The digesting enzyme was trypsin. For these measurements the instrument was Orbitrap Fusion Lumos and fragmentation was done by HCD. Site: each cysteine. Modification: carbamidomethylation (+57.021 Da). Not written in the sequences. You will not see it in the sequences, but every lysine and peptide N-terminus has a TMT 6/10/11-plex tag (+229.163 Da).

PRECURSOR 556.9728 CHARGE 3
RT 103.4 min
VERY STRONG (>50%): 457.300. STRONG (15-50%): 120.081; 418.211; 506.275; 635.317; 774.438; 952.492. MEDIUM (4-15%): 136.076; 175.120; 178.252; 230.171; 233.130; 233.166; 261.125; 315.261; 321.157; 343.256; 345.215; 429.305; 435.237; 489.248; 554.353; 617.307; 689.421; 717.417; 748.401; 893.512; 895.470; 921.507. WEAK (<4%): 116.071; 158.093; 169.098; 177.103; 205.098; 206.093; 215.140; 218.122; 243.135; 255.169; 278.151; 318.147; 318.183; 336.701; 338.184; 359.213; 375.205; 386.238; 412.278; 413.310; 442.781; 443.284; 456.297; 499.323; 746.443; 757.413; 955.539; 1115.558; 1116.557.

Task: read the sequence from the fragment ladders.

With a charge of 3+, the precursor at m/z 556.9728 amounts to 1667.897 Da as a neutral molecule.

From a start of water plus a proton (19.018), the y ions read from the C-terminal end:
y1 175.120: +156.102 = R
y2 338.184: +163.064 = Y
y3 435.237: +97.053 = P
y4 506.275: +71.038 = A
y5 635.317: +129.042 = E
y6 748.401: +113.084 = L/I
y7 895.470: +147.069 = F
y8 952.492: +57.022 = G
y9 1115.558: +163.066 = Y
From the final y ion to the whole peptide (MH+): 553.35 = a gap, left open

b-ion series, N-terminus onward, starting at 1.007 (a proton):
b1 343.256: +342.249 = L/I with the terminal +229.16
b2 457.300: +114.044 = N
b3 554.353: +97.053 = P
b4 717.417: +163.064 = Y
b5 774.438: +57.021 = G
b6 921.507: +147.069 = F

The matched peptide reads INPYGFIEAPYR and has a calculated mass of 1667.887 Da. The steps do not tell L from I, so the letters chosen there are not shown by the ladders.

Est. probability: 99%
Fragment annotation:
120.08 → imm F
136.08 → imm Y
158.09 → y1-NH3+
169.10 → internal AP
175.12 → y1+
177.10 → internal GF-CO
205.10 → internal GF
215.14 → internal IE-CO
218.12 → y3++
230.17 → whole tag
233.13 → internal PY-CO
243.14 → internal IE
261.13 → internal PY
315.26 → a1+
318.15 → internal PYG
318.18 → internal GFI
321.16 → y2-NH3+
338.18 → y2+
343.26 → b1+
418.21 → y3-NH3+
429.31 → a2+
435.24 → y3+
457.30 → b2+
489.25 → y4-NH3+
506.28 → y4+
554.35 → b3+
617.31 → y5-H2O+
635.32 → y5+
689.42 → a4+
717.42 → b4+
746.44 → a5+
748.40 → y6+
757.41 → b5-NH3+
774.44 → b5+
893.51 → a6+
895.47 → y7+
921.51 → b6+
952.49 → y8+
1115.56 → y9+
1116.56 → y9+ M+1